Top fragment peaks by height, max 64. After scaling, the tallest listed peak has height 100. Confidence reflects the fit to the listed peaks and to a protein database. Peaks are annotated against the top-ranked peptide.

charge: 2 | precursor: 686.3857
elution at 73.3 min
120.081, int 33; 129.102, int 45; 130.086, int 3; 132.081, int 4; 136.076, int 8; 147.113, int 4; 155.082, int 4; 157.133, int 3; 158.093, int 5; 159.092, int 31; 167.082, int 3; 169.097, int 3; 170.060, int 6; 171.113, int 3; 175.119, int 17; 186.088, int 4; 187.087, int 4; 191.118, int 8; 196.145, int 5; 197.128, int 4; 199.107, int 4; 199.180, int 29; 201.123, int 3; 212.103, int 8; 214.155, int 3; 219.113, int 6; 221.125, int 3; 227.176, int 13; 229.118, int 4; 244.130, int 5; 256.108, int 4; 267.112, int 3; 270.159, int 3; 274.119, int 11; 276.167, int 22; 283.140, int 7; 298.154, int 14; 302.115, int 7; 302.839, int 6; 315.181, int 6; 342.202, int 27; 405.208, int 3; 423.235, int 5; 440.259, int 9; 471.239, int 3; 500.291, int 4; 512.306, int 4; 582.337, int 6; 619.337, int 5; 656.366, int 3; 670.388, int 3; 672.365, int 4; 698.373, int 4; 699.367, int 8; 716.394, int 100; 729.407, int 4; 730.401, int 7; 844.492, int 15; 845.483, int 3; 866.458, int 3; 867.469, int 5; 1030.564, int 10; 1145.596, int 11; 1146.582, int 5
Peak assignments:
| m/z | ion |
|---|---|
| 716.394 | y6 |
| 159.092 | immonium W |
| 199.180 | a2 |
| 342.202 | b3 |
| 276.167 | y2 |
| 175.119 | y1 |
| 844.492 | y7 |
| 227.176 | b2 |
| 274.119 | DW-CO internal |
| 1145.596 | y9 |
| 1030.564 | y8 |
| 699.367 | y6-NH3 |
| 302.115 | DW internal |
| 315.181 | WK internal |
| 619.337 | y5 |
| 158.093 | y1-NH3 |
| 698.373 | y6-H2O |
| 229.118 | LD internal |
| 500.291 | y4-H2O |
| 199.107 | PT internal |
| 201.123 | LD-CO internal |
| 656.366 | b5 |
| 405.208 | y3 |
| 171.113 | PT-CO internal |
Peptide: LLDWKPTIETR
Est. probability: 50%
Other possibilities: ILDWKPTIETR, 50%
Neutral mass: 1370.757 Da

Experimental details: The study's record names Candida albicans and Proteus mirabilis HI4320. The sample: strain: HI4320; medium: KBM cell culture medium; treatment: none (unconditioned medium); time: 5 h. Protease for the digest: trypsin. The peptides were measured on Q Exactive HF.